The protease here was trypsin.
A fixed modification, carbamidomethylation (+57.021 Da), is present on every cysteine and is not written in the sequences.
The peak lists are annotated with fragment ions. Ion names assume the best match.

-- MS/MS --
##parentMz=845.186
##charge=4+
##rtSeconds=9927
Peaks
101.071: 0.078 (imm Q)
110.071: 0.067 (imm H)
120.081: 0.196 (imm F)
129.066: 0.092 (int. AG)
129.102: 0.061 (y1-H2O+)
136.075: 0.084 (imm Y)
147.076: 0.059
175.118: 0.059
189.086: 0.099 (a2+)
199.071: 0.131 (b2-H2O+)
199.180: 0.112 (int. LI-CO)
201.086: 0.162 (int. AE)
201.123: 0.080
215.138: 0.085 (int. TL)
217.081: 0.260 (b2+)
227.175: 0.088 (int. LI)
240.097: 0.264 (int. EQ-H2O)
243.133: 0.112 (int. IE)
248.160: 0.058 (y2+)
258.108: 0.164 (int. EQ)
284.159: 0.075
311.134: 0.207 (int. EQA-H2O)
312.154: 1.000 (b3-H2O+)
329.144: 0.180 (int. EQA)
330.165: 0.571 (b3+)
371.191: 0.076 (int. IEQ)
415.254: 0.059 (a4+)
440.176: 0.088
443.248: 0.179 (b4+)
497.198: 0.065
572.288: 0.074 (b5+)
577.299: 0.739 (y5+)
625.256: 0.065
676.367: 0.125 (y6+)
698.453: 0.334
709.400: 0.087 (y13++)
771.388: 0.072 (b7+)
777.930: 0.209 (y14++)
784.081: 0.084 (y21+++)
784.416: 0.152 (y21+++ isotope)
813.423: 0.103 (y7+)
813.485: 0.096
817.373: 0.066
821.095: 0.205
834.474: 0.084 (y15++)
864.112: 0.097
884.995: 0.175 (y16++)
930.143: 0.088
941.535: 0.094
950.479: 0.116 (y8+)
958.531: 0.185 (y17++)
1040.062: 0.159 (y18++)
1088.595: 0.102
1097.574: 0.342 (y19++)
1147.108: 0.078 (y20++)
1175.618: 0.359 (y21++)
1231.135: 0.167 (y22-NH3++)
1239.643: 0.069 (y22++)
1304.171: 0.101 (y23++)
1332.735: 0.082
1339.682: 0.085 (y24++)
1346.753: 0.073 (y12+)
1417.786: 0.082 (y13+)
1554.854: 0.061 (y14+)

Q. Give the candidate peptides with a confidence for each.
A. DTLIEQAEQGVDYFTIHAGLLLHHVPMTTK
Estimated probability: 99%
Other candidates: none close

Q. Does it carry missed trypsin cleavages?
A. Missed cleavages: none.

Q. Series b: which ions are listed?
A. b2, b3, b4, b5 and b7.

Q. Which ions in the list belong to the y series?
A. y2, y5, y6, y7, y8, y12, y13, y14, y15, y16, y17, y18, y19, y20, y21, y22, y23 and y24.